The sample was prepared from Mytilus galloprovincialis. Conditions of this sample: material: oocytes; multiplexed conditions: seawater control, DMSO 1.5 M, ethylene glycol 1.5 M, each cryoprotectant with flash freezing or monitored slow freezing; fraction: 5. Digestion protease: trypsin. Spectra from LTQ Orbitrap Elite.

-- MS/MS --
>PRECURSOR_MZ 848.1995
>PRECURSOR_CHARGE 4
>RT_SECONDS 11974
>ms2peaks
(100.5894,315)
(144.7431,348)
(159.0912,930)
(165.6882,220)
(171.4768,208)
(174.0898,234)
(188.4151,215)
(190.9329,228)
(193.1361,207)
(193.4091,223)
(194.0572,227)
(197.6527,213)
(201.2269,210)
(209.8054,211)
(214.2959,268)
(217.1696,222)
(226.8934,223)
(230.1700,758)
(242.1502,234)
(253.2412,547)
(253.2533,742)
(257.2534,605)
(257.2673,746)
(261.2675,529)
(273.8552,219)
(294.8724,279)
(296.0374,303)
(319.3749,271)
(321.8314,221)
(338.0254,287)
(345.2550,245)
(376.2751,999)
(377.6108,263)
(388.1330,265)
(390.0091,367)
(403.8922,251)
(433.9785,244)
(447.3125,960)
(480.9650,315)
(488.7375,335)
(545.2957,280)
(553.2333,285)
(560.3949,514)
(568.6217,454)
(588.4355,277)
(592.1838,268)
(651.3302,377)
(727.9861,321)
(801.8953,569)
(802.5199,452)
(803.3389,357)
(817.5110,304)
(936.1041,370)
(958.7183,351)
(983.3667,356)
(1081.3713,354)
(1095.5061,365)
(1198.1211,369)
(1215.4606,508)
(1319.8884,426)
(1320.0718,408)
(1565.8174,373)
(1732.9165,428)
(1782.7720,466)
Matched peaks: 159.0912 (imm W) | 230.1700 (whole tag) | 376.2751 (y(1)) | 447.3125 (y(2)) | 545.2957 (b(5) 2+) | 560.3949 (y(3)) | 651.3302 (b(7) 2+) | 801.8953 (b(10) 2+) | 802.5199 (y(5)) | 817.5110 (a(3))
Suggested sequence: (tmt)-EK(tmt)EEDPDDVSNLQLAWEMLELAK(tmt)
Match confidence: 90%
Chemical formula: C141[13C]12H244N31[15N]3O49S; Theoretical neutral mass: 3388.7681 Da; Intensity explained: 26%; Backbone bonds with an ion: 7 of 22; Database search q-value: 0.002; Species: Mytilus galloprovincialis; Observed mass: 3388.769 Da; Stretches of unproven order: E1-D5, P6-D7, D8-S10, N11-M18, L19-E20